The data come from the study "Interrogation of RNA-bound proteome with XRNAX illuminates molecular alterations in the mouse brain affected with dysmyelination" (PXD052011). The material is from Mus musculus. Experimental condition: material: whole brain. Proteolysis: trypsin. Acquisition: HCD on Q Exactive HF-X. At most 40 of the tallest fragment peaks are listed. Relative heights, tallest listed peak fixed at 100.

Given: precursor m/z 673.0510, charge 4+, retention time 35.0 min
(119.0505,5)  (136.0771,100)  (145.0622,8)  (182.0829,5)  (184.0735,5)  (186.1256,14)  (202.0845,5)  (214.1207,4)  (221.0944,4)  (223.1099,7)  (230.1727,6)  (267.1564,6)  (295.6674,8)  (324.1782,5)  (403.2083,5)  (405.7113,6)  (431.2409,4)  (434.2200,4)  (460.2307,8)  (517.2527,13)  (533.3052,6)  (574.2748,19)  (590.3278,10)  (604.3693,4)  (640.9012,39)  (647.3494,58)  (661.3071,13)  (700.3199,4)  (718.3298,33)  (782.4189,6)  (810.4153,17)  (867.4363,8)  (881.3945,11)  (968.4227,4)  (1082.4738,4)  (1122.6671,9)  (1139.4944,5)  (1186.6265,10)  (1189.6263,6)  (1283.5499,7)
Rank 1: (tmtpro)-GGGGGGYGSGGSSYGSGGGSYGSGGGGGGGR selected as M+1
Probability correct: 40%
Neutral mass: 2688.175 Da (M+1 peak)
Labelled peaks:
ion	m/z
Y immonium	136.0771
b(6)	647.3494
y(10)	718.3298
y(8)	574.2748
b(7)	810.4153
y(7)	517.2527
y(9)	661.3071
y(11)	881.3945
b(5)	590.3278
b(8)	867.4363
int(GS)	145.0622
y(6)	460.2307
y(17)	1283.5499
a(7)	782.4189
b(4)	533.3052
int(GSG)	202.0845
y(15)	1139.4944
int(GSG-H2O)	184.0735
y(5)	403.2083
y(10)-H2O	700.3199
y(12)	968.4227
int(GY)	221.0944
y(14)	1082.4738